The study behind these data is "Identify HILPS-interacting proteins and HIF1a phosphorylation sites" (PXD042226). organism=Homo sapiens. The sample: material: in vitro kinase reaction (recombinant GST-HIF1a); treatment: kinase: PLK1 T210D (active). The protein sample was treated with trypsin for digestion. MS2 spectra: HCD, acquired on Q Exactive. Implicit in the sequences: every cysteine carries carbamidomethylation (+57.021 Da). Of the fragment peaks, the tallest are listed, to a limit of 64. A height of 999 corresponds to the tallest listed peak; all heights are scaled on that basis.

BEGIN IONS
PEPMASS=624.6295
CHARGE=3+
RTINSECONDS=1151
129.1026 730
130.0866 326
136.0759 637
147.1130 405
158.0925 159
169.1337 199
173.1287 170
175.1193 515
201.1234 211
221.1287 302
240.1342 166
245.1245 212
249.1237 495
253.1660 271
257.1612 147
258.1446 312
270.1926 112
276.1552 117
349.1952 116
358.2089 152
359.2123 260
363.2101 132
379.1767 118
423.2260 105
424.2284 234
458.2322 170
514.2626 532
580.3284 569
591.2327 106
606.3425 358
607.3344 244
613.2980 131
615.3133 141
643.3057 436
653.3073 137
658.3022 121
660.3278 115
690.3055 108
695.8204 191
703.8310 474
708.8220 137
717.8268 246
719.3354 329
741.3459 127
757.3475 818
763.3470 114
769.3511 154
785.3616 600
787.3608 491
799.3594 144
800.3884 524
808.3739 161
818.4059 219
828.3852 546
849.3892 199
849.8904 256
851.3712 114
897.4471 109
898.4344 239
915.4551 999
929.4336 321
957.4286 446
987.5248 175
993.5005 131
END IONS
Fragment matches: no assignments
Top candidate: no peptide assigned